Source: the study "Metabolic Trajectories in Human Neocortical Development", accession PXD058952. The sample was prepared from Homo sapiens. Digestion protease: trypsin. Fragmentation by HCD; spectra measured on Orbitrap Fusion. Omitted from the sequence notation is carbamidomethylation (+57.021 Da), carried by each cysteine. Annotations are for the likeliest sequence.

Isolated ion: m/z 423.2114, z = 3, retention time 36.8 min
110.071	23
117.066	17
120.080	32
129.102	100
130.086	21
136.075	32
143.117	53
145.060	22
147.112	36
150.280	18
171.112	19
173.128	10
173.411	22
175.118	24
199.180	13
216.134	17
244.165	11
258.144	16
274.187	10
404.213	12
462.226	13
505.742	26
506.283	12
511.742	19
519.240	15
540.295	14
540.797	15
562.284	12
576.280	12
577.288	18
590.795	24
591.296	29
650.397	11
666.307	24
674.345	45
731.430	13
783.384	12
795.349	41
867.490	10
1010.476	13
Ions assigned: y1 147.112, y3 404.213, y4 519.240, y5 666.307, y6 795.349, y7++ 462.226, y8 1010.476, y8++ 505.742, y9++ 562.284, y10++ 590.795, b2 145.060, b3 258.144, y1-H2O 129.102, y1-NH3 130.086, a2 117.066, immonium F 120.080, y10++ 13C 591.296
Likeliest peptide: SGLSKEFDQEK (confidence 99%)
Modified residues: none
Chemical formula: C54H86N14O21
Precursor error: +2.5 ppm
Backbone bonds with an ion: 9 of 10
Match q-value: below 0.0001
Organism: Homo sapiens
Precursor neutral mass: 1266.612 Da